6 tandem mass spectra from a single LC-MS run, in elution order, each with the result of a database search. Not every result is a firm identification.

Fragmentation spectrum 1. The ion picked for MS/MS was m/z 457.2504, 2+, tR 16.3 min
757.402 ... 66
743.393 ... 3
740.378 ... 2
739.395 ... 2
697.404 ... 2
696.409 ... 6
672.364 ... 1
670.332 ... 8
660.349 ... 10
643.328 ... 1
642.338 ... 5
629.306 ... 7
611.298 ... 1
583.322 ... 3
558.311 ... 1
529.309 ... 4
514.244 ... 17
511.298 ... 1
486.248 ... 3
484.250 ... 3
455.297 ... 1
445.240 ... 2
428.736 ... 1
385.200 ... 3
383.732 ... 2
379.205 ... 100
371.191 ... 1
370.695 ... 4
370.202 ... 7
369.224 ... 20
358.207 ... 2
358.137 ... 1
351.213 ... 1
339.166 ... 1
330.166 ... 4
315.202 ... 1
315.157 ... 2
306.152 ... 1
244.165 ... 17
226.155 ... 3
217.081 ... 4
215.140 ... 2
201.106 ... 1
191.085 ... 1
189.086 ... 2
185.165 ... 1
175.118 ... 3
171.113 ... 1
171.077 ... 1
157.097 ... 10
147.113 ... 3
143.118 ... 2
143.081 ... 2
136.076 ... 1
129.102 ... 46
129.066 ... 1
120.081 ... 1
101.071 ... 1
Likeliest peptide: TDLVDPPR as its M+1 isotope (60%); or anything else (40%)
Ion assignments:
| m/z | ion |
|---|---|
| 175.118 | y1 |
| 369.224 | y3 |
| 484.250 | y4 |
| 583.322 | y5 |
| 696.409 | y6 |
| 217.081 | b2 |
| 330.166 | b3 |
| 351.213 | y3-H2O |
| 189.086 | a2 |

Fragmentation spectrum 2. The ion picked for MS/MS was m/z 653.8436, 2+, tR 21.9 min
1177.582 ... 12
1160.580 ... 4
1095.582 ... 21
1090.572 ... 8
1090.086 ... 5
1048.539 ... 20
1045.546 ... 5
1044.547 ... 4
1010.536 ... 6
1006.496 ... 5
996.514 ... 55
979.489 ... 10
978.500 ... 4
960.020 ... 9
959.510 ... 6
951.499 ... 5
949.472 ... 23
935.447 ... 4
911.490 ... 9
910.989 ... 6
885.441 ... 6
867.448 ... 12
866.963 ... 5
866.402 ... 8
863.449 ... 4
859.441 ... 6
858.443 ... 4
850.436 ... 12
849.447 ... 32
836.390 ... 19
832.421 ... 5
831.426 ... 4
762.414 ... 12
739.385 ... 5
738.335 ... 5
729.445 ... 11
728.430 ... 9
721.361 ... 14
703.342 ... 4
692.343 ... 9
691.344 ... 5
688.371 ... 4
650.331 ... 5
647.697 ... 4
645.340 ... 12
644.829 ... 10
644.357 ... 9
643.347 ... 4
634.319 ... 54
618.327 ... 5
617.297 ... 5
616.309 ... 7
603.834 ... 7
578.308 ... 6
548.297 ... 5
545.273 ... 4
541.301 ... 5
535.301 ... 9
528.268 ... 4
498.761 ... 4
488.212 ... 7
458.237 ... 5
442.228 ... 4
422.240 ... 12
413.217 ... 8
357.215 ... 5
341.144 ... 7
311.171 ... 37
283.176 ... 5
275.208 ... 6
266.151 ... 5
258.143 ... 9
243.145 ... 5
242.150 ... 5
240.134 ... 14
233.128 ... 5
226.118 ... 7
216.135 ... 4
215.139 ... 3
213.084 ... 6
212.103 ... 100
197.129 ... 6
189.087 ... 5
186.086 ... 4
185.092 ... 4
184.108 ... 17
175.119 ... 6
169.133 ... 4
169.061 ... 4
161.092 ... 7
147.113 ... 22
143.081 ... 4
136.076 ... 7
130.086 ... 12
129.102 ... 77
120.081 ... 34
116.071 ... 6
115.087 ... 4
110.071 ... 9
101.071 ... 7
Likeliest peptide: (+26.02)-ANVFSKPDFQK (80%); or anything else (20%)
Ion assignments:
| m/z | ion |
|---|---|
| 147.113 | y1 |
| 422.240 | y3 |
| 634.319 | y5 |
| 762.414 | y6 |
| 849.447 | y7 |
| 996.514 | y8 |
| 498.761 | y8(2+) |
| 1095.582 | y9 |
| 548.297 | y9(2+) |
| 212.103 | b2 |
| 311.171 | b3 |
| 458.237 | b4 |
| 545.273 | b5 |
| 885.441 | b8 |
| 1160.580 | b10 |
| 129.102 | y1-H2O |
| 130.086 | y1-NH3 |
| 258.143 | y2-NH3 |
| 616.309 | y5-H2O |
| 617.297 | y5-NH3 |
| 832.421 | y7-NH3 |
| 978.500 | y8-H2O |
| 979.489 | y8-NH3 |
| 184.108 | a2 |
| 283.176 | a3 |
| 216.135 | internal-SK |
| 488.212 | internal-PDFQ |
| 101.071 | immonium Q |
| 120.081 | immonium F |

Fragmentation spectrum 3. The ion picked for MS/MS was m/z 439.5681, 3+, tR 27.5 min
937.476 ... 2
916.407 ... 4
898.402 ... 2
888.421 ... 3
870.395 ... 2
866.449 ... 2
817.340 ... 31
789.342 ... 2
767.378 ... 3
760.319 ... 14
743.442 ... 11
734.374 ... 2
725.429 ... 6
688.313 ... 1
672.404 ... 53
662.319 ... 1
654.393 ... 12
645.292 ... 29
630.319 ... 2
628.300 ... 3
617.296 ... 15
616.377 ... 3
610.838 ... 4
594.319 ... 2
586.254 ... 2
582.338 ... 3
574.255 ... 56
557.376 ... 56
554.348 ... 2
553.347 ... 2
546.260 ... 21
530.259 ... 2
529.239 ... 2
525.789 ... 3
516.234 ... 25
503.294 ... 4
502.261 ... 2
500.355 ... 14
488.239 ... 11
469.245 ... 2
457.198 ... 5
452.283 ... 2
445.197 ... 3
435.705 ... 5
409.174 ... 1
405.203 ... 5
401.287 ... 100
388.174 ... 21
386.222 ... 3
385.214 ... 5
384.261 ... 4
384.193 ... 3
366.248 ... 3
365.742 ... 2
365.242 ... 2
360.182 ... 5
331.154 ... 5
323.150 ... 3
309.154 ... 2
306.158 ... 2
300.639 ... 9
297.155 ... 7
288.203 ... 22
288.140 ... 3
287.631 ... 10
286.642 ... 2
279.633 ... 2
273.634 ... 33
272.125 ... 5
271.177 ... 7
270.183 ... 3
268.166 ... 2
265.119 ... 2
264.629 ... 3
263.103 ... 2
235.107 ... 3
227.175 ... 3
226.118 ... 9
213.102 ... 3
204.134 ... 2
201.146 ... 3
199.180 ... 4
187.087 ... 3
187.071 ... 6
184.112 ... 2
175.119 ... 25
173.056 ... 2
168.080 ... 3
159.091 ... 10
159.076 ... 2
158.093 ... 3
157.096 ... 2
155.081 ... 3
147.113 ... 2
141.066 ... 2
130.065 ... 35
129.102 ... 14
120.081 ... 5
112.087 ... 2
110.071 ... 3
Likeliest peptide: RC(+71.04)GWADGVLLR (75%); or anything else (25%)
Ion assignments:
| m/z | ion |
|---|---|
| 175.119 | y1 |
| 288.203 | y2 |
| 401.287 | y3 |
| 201.146 | y3(2+) |
| 500.355 | y4 |
| 557.376 | y5 |
| 672.404 | y6 |
| 743.442 | y7 |
| 331.154 | b2 |
| 388.174 | b3 |
| 574.255 | b4 |
| 287.631 | b4(2+) |
| 645.292 | b5 |
| 323.150 | b5(2+) |
| 760.319 | b6 |
| 817.340 | b7 |
| 409.174 | b7(2+) |
| 916.407 | b8 |
| 158.093 | y1-NH3 |
| 271.177 | y2-NH3 |
| 384.261 | y3-NH3 |
| 654.393 | y6-H2O |
| 725.429 | y7-H2O |
| 898.402 | b8-H2O |
| 360.182 | a3 |
| 546.260 | a4 |
| 617.296 | a5 |
| 789.342 | a7 |
| 129.102 | internal-GV-CO |
| 157.096 | internal-GV |
| 159.076 | internal-AD-CO |
| 173.056 | internal-DG |
| 187.071 | internal-AD |
| 199.180 | internal-LL-CO |
| 227.175 | internal-LL |
| 270.183 | internal-GVL |
| 272.125 | internal-DGV |
| 112.087 | immonium R-NH3 |
| 159.091 | immonium W |

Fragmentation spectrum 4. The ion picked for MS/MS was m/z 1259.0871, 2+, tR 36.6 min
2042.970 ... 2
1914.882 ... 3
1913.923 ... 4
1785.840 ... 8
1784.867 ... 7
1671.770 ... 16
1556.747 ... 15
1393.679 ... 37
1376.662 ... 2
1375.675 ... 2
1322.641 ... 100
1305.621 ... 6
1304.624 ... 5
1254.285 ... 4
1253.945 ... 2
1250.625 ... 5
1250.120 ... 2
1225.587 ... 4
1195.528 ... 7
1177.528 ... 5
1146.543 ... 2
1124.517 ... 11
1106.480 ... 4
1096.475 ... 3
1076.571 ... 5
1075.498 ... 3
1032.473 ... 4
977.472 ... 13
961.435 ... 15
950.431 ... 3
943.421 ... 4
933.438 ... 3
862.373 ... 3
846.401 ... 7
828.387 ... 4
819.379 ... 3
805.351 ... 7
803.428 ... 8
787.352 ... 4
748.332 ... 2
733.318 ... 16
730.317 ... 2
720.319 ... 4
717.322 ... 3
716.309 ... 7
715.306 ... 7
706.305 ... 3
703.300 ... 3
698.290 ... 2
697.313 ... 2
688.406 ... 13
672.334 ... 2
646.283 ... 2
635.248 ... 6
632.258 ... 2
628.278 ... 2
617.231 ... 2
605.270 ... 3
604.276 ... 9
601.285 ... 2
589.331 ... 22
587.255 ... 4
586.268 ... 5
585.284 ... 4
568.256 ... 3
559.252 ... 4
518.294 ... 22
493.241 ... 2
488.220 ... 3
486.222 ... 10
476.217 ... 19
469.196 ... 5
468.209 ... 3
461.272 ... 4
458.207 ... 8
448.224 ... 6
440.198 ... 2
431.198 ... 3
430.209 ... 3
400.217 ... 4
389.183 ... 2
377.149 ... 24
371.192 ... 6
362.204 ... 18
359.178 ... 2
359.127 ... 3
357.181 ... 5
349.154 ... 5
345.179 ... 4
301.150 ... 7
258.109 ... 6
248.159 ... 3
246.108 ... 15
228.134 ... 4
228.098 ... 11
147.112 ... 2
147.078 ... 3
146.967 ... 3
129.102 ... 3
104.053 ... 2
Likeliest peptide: SSAMVQELDYAPTFC(+71.04)DVAGVNTK (90%)
Ion assignments:
| m/z | ion |
|---|---|
| 147.112 | y1 |
| 248.159 | y2 |
| 362.204 | y3 |
| 461.272 | y4 |
| 518.294 | y5 |
| 589.331 | y6 |
| 688.406 | y7 |
| 803.428 | y8 |
| 977.472 | y9 |
| 1225.587 | y11 |
| 1322.641 | y12 |
| 1393.679 | y13 |
| 1556.747 | y14 |
| 1671.770 | y15 |
| 1784.867 | y16 |
| 246.108 | b3 |
| 377.149 | b4 |
| 476.217 | b5 |
| 604.276 | b6 |
| 733.318 | b7 |
| 846.401 | b8 |
| 961.435 | b9 |
| 1195.528 | b11 |
| 129.102 | y1-H2O |
| 345.179 | y3-NH3 |
| 1304.624 | y12-H2O |
| 1305.621 | y12-NH3 |
| 1375.675 | y13-H2O |
| 1376.662 | y13-NH3 |
| 228.098 | b3-H2O |
| 458.207 | b5-H2O |
| 586.268 | b6-H2O |
| 587.255 | b6-NH3 |
| 715.306 | b7-H2O |
| 828.387 | b8-H2O |
| 943.421 | b9-H2O |
| 1106.480 | b10-H2O |
| 1177.528 | b11-H2O |
| 147.078 | a2 |
| 349.154 | a4 |
| 448.224 | a5 |
| 933.438 | a9 |
| 228.134 | internal-VQ |
| 258.109 | internal-QE |
| 371.192 | internal-QEL |
| 389.183 | internal-SAMV |
| 430.209 | internal-AMVQ |
| 486.222 | internal-QELD |
| 488.220 | internal-MVQE |
| 635.248 | internal-PTFC(+71.04)D |
| 104.053 | immonium M |

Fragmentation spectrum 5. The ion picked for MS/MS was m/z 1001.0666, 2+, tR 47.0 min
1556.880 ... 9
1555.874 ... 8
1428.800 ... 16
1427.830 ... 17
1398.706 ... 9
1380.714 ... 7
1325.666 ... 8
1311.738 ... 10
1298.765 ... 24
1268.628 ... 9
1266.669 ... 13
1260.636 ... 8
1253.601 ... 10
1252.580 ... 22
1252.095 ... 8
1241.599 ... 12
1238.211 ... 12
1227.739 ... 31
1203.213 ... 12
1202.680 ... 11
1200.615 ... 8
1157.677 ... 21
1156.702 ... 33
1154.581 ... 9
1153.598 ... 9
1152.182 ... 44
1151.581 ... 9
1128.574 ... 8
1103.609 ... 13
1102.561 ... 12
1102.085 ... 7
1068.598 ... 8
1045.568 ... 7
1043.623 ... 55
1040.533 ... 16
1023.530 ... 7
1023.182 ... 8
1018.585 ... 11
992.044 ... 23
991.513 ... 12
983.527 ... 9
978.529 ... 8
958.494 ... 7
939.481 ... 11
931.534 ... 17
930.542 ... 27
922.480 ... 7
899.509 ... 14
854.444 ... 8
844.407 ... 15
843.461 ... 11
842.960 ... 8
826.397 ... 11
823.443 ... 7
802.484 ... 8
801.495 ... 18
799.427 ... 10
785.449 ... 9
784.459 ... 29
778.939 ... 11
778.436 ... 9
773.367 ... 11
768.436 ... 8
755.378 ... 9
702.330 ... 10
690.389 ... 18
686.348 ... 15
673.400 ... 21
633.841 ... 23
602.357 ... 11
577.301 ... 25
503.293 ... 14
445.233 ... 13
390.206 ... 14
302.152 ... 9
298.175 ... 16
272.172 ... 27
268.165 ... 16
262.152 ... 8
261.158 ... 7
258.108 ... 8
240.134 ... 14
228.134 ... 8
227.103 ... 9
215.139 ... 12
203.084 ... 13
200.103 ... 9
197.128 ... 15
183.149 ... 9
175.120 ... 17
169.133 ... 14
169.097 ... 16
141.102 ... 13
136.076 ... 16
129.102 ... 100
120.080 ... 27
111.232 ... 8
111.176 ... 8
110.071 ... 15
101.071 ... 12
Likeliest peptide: TTLEQEAAILEKAVIQSR as its M+1 isotope (90%)
Ion assignments:
| m/z | ion |
|---|---|
| 175.120 | y1 |
| 262.152 | y2 |
| 390.206 | y3 |
| 503.293 | y4 |
| 602.357 | y5 |
| 673.400 | y6 |
| 801.495 | y7 |
| 930.542 | y8 |
| 1043.623 | y9 |
| 1156.702 | y10 |
| 1227.739 | y11 |
| 1298.765 | y12 |
| 1427.830 | y13 |
| 1555.874 | y14 |
| 778.436 | y14(2+) |
| 842.960 | y15(2+) |
| 899.509 | y16(2+) |
| 445.233 | b4 |
| 702.330 | b6 |
| 773.367 | b7 |
| 844.407 | b8 |
| 784.459 | y7-NH3 |
| 298.175 | b3-H2O |
| 826.397 | b8-H2O |
| 939.481 | b9-H2O |
| 1380.714 | b13-H2O |
| 992.044 | prec-NH3(2+) |
| 101.071 | immonium Q |
| 778.939 | y14(2+) 13C |
| 843.461 | y15(2+) 13C |
| 1556.880 | y14 13C |

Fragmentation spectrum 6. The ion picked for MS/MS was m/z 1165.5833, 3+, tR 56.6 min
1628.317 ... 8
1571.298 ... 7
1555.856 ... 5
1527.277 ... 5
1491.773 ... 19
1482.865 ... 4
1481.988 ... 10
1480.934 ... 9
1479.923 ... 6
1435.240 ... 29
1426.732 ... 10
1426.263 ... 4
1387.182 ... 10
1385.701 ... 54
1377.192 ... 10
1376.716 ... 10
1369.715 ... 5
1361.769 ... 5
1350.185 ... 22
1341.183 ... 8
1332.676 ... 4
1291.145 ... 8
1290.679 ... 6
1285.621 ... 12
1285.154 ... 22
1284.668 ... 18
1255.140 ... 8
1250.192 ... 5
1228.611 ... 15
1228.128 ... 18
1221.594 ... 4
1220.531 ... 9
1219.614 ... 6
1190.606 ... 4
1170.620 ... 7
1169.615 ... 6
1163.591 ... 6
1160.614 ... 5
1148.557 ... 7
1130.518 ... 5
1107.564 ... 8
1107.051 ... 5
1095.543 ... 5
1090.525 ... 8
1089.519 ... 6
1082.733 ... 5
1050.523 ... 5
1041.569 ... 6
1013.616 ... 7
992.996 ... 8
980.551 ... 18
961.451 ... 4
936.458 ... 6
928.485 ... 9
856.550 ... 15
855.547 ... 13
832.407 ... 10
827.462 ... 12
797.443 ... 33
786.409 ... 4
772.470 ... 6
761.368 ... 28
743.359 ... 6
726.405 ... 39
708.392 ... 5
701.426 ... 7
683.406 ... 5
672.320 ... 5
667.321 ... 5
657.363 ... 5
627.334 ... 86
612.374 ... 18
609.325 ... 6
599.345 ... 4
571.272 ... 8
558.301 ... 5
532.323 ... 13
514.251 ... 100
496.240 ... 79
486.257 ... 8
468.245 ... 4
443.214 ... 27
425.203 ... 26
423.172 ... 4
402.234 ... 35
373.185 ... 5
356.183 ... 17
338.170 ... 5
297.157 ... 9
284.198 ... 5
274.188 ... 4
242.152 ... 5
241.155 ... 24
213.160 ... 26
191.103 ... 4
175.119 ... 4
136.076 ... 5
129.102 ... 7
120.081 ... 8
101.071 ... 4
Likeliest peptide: MYQPFQFFM(+15.99)PAQIFFGAGSLDNLGSAPLPGTK as its M+1 isotope (80%); or anything else (20%)
Ion assignments:
| m/z | ion |
|---|---|
| 402.234 | y4 |
| 612.374 | y6 |
| 683.406 | y7 |
| 827.462 | y9 |
| 1169.615 | y12 |
| 1369.715 | y14 |
| 1426.732 | y15 |
| 1350.185 | y26(2+) |
| 423.172 | b3 |
| 129.102 | y1-H2O |
| 1341.183 | y26-H2O(2+) |
| 1527.277 | y29-H2O(2+) |
| 101.071 | immonium Q |
| 120.081 | immonium F |
| 136.076 | immonium Y |
| 1170.620 | y12 13C |

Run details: The sample analysed here came from Akkermansia muciniphila ATCC BAA-835. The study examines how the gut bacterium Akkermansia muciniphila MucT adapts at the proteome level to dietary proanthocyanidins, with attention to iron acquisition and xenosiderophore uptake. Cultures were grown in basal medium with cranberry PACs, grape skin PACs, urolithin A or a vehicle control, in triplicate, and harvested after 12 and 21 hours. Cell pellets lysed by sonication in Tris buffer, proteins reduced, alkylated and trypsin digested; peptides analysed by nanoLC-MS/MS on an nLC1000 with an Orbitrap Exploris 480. The sample: strain: MucT (ATCC BAA-835); material: cells; medium: basal medium; treatment: vehicle control; time: 21 h. The proteins had been digested by trypsin. Instrument used: Orbitrap Exploris 480. Fragmentation used: HCD.